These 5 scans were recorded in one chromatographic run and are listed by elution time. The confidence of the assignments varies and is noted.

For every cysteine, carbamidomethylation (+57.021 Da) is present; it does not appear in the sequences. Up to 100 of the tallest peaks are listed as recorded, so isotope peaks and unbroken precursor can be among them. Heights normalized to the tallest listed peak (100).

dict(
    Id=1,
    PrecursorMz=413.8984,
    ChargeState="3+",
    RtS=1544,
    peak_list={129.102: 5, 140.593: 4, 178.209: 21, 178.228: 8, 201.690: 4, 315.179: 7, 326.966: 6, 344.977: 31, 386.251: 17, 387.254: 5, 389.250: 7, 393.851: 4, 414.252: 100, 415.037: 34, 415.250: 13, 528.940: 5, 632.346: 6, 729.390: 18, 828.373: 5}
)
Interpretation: RSAVPPGADK[GG]K
Match confidence: fairly high
Molecular formula: C52H90N18O17
Theoretical neutral mass: 1238.6731 Da
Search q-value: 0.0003
From protein: Small ribosomal subunit protein eS10 (RPS10, P46783)
Measured neutral mass: 1238.673 Da
Peak labels: y1-H2O = 129.102, b3 = 315.179, y2 = 389.250, y5 = 632.346, y6 = 729.390

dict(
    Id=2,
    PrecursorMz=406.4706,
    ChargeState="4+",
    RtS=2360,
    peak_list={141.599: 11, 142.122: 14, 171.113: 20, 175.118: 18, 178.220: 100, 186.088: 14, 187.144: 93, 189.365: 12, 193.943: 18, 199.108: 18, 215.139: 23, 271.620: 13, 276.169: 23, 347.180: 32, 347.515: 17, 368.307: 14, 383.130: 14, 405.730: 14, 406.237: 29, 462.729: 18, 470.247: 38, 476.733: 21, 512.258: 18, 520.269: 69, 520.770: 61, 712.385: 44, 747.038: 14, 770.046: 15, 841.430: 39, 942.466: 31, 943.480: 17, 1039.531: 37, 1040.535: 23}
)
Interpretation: ITIGQAPTEK[GG]GHTR
Match confidence: high
Molecular formula: C68H115N23O23
Theoretical neutral mass: 1621.8536 Da
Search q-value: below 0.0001
From protein: C-1-tetrahydrofolate synthase, cytoplasmic (MTHFD1, P11586)
Measured neutral mass: 1621.853 Da
Peak labels: int. IG = 171.113, y1 = 175.118, int. GQ = 186.088, a2 = 187.144, int. PT = 199.108, b2 = 215.139, y2 = 276.169, y8^3+ = 347.180, y8^3+ 13C = 347.515, y7-H2O^2+ = 462.729, y4 = 470.247, y8^2+ = 520.269, y8^2+ 13C = 520.770, y5 = 712.385, y6 = 841.430, y7 = 942.466, y8 = 1039.531, y8 13C = 1040.535

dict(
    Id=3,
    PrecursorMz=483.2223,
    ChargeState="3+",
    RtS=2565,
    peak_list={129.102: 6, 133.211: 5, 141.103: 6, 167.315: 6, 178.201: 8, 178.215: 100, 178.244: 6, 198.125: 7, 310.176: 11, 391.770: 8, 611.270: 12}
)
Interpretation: MSYK[GG]AAAGEDYK
Match confidence: low
Measured neutral mass: 1446.645 Da
Peak labels: y1-H2O = 129.102, y2 = 310.176, y5 = 611.270

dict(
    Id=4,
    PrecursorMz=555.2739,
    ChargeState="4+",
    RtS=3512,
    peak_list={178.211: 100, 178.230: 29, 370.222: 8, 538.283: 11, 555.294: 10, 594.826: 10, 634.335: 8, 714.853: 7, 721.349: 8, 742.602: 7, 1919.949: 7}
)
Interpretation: RNVESGEEELASK[GG]LDHYK
Match confidence: low
Alternatives: RNVESGEEELASKLDHYK[GG] (very low)
The doubt is over which residue is modified.
Measured neutral mass: 2217.066 Da
Peak labels under the best match: b3 = 370.222, y8^2+ = 538.283, y9^2+ = 594.826, y11-H2O^2+ = 714.853

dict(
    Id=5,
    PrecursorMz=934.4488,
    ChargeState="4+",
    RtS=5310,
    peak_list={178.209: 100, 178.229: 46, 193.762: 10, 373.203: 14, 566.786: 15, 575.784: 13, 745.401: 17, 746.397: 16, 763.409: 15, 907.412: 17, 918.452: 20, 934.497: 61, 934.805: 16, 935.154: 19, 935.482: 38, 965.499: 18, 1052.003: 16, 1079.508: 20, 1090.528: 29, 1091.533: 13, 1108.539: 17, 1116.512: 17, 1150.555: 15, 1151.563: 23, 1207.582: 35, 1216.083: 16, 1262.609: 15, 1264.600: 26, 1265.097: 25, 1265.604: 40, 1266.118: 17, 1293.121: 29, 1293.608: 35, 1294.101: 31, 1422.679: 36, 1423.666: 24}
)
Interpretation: HTGPGILSMANAGPNTNGSQFFICTAK[GG]TEWLDGK
Match confidence: low
Measured neutral mass: 3733.766 Da
Peak labels: b8-H2O^2+ = 373.203, b12-H2O^2+ = 566.786, b12^2+ = 575.784, b8-H2O = 745.401, b8-H2O 13C = 746.397, b8 = 763.409, b10 = 965.499, y18^2+ = 1108.539, b12 = 1150.555, b13 = 1207.582, y20^2+ = 1216.083, y21^2+ = 1264.600, y21^2+ 13C = 1265.097, y21^2+ 13C2 = 1265.604, y22^2+ = 1293.121, y11 = 1422.679

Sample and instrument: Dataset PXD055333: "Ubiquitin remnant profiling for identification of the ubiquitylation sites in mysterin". The specimen is from Homo sapiens. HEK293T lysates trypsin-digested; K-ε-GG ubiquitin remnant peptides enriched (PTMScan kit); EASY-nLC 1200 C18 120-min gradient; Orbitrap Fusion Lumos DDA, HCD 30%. The sample: strain: HEK293T; material: cells; genotype: mysterin RING finger and RZ finger mutant (H4014N/H4509A) overexpression; extract: K-ε-GG ubiquitin remnant peptide enrichment. Proteolytic enzyme: trypsin. Fragment spectra were generated by HCD and measured on Orbitrap Fusion Lumos.